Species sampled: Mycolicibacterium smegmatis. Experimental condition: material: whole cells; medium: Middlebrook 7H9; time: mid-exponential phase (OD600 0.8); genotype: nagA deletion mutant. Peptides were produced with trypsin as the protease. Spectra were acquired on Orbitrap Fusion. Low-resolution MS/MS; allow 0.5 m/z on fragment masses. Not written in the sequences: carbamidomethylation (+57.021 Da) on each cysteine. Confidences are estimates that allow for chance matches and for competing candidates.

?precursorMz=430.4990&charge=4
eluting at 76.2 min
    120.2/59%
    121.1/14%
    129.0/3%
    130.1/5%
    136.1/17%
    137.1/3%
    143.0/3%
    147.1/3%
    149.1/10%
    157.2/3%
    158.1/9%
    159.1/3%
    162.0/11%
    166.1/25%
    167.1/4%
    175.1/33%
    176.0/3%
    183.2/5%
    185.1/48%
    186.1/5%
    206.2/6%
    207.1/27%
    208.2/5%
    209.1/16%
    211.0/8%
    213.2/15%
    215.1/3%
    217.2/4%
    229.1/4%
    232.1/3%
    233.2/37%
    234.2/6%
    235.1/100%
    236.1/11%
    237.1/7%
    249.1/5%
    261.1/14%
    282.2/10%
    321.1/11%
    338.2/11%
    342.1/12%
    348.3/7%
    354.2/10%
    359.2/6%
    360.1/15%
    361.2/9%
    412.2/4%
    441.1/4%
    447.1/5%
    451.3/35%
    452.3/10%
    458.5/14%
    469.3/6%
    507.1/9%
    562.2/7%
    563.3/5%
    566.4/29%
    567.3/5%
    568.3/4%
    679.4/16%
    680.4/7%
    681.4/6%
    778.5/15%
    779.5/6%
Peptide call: FLVLPHPHVLDLYR
Estimated confidence: 0.99
Other candidates: none close
Modified residues: none | Formula: C84H127N21O18 | Calculated mass: 1717.9668 Da | Share of listed intensity explained: 41% | Backbone bonds with an ion: 8 of 13 | Protein: Short-chain dehydrogenase/reductase SDR (MSMEI_1718, I7F9D7) | Residues: 230-243
Identified fragments: 120.2 = immonium F, 136.1 = immonium Y, 158.1 = y1-NH3, 175.1 = y1, 233.2 = a2, 261.1 = b2, 321.1 = y2-NH3, 338.2 = y2, 354.2 = b6(2+), 451.3 = y3, 452.3 = y3+i, 458.5 = y7(2+), 507.1 = y8(2+), 566.4 = y4 or y9-H2O(2+), 679.4 = y5, 778.5 = y6, 779.5 = y6+i